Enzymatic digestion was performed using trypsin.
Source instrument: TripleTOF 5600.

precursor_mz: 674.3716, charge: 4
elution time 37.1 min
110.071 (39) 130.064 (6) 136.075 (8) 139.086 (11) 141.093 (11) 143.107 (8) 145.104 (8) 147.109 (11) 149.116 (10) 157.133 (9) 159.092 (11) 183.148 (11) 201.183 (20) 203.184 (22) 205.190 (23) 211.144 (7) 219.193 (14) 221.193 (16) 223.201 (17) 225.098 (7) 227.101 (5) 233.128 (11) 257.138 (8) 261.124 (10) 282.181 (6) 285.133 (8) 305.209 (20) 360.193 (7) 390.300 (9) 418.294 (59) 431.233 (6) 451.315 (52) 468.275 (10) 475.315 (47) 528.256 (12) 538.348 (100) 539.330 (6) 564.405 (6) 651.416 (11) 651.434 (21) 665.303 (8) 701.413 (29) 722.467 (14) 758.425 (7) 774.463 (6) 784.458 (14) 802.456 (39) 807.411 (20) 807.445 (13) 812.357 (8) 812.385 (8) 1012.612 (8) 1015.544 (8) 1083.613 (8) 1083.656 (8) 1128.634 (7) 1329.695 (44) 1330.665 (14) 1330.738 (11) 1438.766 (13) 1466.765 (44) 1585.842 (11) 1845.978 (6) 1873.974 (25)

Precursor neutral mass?
Using (m/z − 1.00728) × 4, the mass is 2693.457 Da.

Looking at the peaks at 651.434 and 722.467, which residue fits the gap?
The difference is 71.033, which corresponds to alanine (A), residue mass 71.037.

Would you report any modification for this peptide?
Yes, it is modified: an iTRAQ 8-plex tag on the N-terminus and an iTRAQ 8-plex tag on K19.

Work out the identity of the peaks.
451.315 = y1 +K(+304.21), 538.348 = y2 +S, 651.434 = y3 +L, 722.467 = y4 +A, 418.294 = b1 +(+304.21)-L, 475.315 = b2 +G, 701.413 = b4 +PE, 802.456 = b5 +T, 1012.612 = b7 +PL, 1329.695 = b10 +AMD, 1466.765 = b11 +H, 807.411 = b12²⁺ +F, 1873.974 = b14 +PY, 784.458 = b5-H2O, 390.300 = a1, 774.463 = a5, 1438.766 = a11, 183.148 = internal PL-CO, 211.144 = internal PL, 227.101 = internal PE, 233.128 = internal PY-CO, 257.138 = internal HF-CO, 261.124 = internal PY, 282.181 = internal PLA, 285.133 = internal HF, 360.193 = internal PYV, 665.303 = internal PLAMDH, 110.071 = imm. H, 136.075 = imm. Y, 305.209 = whole tag

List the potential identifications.
(+304.21)-LGPETPLAMDHFPYVALSK(+304.21), 0.99

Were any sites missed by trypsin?
The peptide contains none.

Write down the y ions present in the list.
y1, y2, y3 and y4.

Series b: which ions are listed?
b1, b2, b4, b5, b7, b10, b11, b12 and b14.

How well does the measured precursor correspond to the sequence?
The theoretical m/z is 674.3751, which gives an error of -5.2 ppm.